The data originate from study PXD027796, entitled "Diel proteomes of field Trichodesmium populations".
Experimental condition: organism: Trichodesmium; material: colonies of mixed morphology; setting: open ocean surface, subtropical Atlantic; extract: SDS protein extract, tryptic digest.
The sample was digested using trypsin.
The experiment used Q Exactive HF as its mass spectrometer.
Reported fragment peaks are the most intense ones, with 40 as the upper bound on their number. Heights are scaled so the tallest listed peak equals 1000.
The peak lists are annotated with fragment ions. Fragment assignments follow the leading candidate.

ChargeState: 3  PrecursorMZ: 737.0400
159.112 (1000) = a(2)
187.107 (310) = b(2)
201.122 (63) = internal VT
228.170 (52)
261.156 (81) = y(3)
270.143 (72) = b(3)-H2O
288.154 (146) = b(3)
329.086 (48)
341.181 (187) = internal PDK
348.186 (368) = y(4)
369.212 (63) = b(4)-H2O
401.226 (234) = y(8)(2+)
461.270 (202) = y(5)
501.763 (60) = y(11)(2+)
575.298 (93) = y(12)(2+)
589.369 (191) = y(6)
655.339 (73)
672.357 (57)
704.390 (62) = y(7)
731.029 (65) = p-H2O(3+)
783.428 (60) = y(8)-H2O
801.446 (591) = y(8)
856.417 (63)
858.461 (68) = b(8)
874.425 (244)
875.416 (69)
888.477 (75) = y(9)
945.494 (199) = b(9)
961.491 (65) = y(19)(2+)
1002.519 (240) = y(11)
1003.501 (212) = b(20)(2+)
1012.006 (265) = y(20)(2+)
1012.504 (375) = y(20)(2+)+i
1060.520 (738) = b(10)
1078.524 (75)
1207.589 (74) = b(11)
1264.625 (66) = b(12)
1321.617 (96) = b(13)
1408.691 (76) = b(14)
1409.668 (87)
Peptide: SVTVLRSDSDFGGSPDKISGGK, 0.99
PTMs: none | Chemical formula: C93H153N27O35 | Explained intensity: 89% | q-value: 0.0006 | Residues the ladder does not order: S1-V2, V4-D8, G21-K22